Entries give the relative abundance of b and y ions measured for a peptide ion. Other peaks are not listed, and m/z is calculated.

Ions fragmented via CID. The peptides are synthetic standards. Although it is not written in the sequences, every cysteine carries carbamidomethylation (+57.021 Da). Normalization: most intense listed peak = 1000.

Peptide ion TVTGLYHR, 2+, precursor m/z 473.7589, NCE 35
mz=175.119 rel=120 assignment=y1
mz=201.123 rel=180 assignment=b2
mz=294.666 rel=30 assignment=y4++
mz=302.171 rel=60 assignment=b3
mz=312.178 rel=70 assignment=y2
mz=323.177 rel=30 assignment=y5++
mz=359.193 rel=30 assignment=b4
mz=373.701 rel=1000 assignment=y6++
mz=423.235 rel=60 assignment=y7++
mz=588.325 rel=70 assignment=y4
mz=635.340 rel=10 assignment=b6
mz=645.347 rel=220 assignment=y5
mz=746.394 rel=770 assignment=y6
mz=772.399 rel=50 assignment=b7

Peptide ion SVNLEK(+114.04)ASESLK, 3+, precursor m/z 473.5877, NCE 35
mz=187.108 rel=110 assignment=b2
mz=282.155 rel=10 assignment=y5++
mz=301.151 rel=30 assignment=b3
mz=347.229 rel=250 assignment=y3
mz=393.211 rel=60 assignment=b6++
mz=414.235 rel=30 assignment=b4
mz=428.730 rel=40 assignment=b7++
mz=438.743 rel=110 assignment=y7++
mz=503.264 rel=60 assignment=y8++
mz=543.277 rel=30 assignment=b5
mz=559.806 rel=110 assignment=y9++
mz=563.304 rel=130 assignment=y5
mz=616.828 rel=1000 assignment=y10++
mz=634.341 rel=100 assignment=y6
mz=666.362 rel=20 assignment=y11++

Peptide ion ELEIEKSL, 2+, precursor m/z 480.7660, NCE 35
mz=219.134 rel=190 assignment=y2
mz=243.134 rel=240 assignment=b2
mz=295.181 rel=20 assignment=y5++
mz=347.229 rel=920 assignment=y3
mz=359.703 rel=110 assignment=y6++
mz=371.703 rel=40 assignment=b6++
mz=372.177 rel=130 assignment=b3
mz=415.219 rel=1000 assignment=b7++
mz=416.245 rel=20 assignment=y7++
mz=476.271 rel=10 assignment=y4
mz=589.356 rel=520 assignment=y5
mz=614.303 rel=50 assignment=b5
mz=718.398 rel=310 assignment=y6
mz=742.398 rel=110 assignment=b6
mz=829.430 rel=110 assignment=b7
mz=831.482 rel=10 assignment=y7

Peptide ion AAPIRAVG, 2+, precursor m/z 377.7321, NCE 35
mz=143.081 rel=20 assignment=b2
mz=306.695 rel=1000 assignment=y6++
mz=340.216 rel=120 assignment=b7++
mz=612.383 rel=90 assignment=y6

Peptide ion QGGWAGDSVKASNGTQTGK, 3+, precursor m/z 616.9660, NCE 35
mz=305.182 rel=22 assignment=y3
mz=432.215 rel=22 assignment=y9++
mz=496.262 rel=111 assignment=y10++
mz=545.796 rel=44 assignment=y11++
mz=589.312 rel=311 assignment=y12++
mz=591.310 rel=111 assignment=y6
mz=646.826 rel=89 assignment=y13++
mz=675.336 rel=1000 assignment=y14++
mz=705.353 rel=111 assignment=y7
mz=710.855 rel=733 assignment=y15++
mz=792.385 rel=111 assignment=y8
mz=803.895 rel=67 assignment=y16++
mz=823.382 rel=67 assignment=b17++
mz=832.405 rel=289 assignment=y17++
mz=851.893 rel=22 assignment=b18++
mz=860.916 rel=67 assignment=y18++
mz=863.422 rel=111 assignment=y9

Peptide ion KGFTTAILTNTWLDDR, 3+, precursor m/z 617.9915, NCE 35
mz=290.146 rel=140 assignment=y2
mz=352.672 rel=40 assignment=y5++
mz=360.208 rel=20 assignment=b7++
mz=403.196 rel=40 assignment=y6++
mz=405.173 rel=180 assignment=y3
mz=416.750 rel=80 assignment=b8++
mz=434.240 rel=40 assignment=b4
mz=460.217 rel=40 assignment=y7++
mz=467.274 rel=100 assignment=b9++
mz=510.741 rel=80 assignment=y8++
mz=518.257 rel=420 assignment=y4
mz=524.295 rel=40 assignment=b10++
mz=535.287 rel=20 assignment=b5
mz=567.283 rel=50 assignment=y9++
mz=574.819 rel=340 assignment=b11++
mz=606.325 rel=1000 assignment=b6
mz=659.344 rel=120 assignment=y11++
mz=667.859 rel=220 assignment=b12++
mz=704.336 rel=270 assignment=y5
mz=719.409 rel=190 assignment=b7
mz=724.401 rel=190 assignment=b13++
mz=760.391 rel=20 assignment=y13++
mz=781.914 rel=100 assignment=b14++
mz=805.384 rel=110 assignment=y6
mz=832.493 rel=190 assignment=b8
mz=833.925 rel=50 assignment=y14++
mz=839.428 rel=20 assignment=b15++
mz=862.436 rel=10 assignment=y15++
mz=919.427 rel=60 assignment=y7
mz=933.540 rel=80 assignment=b9
mz=1020.474 rel=50 assignment=y8
mz=1047.583 rel=80 assignment=b10
mz=1133.559 rel=10 assignment=y9
mz=1148.631 rel=40 assignment=b11

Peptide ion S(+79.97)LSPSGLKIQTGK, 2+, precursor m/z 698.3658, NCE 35
mz=204.134 rel=10 assignment=y2
mz=281.090 rel=50 assignment=b2
mz=305.182 rel=70 assignment=y3
mz=368.122 rel=50 assignment=b3
mz=422.766 rel=20 assignment=y8++
mz=433.241 rel=50 assignment=y4
mz=466.282 rel=30 assignment=y9++
mz=514.809 rel=1000 assignment=y10++
mz=546.325 rel=100 assignment=y5
mz=558.325 rel=660 assignment=y11++
mz=596.802 rel=20 assignment=b11++
mz=614.867 rel=380 assignment=y12++
mz=625.313 rel=30 assignment=b12++
mz=674.420 rel=110 assignment=y6
mz=787.504 rel=40 assignment=y7
mz=844.525 rel=70 assignment=y8
mz=931.557 rel=50 assignment=y9
mz=963.491 rel=30 assignment=b9
mz=1028.610 rel=310 assignment=y10
mz=1091.550 rel=50 assignment=b10
mz=1192.597 rel=10 assignment=b11
mz=1249.619 rel=20 assignment=b12